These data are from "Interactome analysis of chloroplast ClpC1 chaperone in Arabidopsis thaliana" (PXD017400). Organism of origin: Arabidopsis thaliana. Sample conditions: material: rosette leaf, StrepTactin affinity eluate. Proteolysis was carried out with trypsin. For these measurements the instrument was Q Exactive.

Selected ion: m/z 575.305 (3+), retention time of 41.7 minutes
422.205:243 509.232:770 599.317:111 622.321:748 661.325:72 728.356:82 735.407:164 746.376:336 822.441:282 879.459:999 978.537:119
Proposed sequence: FALSPTEVGSLISMGSK
How sure: probable
Mods: none; Elemental formula: C76H126N18O25S; Backbone bonds with an ion: 7 of 16; Neutral mass: 1722.893 Da; Order not fixed by the main ion series: F1-E7, M14-K17
Marked peaks: 422.205 [y4+] | 509.232 [y5+] | 622.321 [y6+] | 735.407 [y7+] | 822.441 [y8+] | 879.459 [y9+] | 978.537 [y10+] | 746.376 [b7+] | 599.317 [b6-H2O+] | 728.356 [b7-H2O+]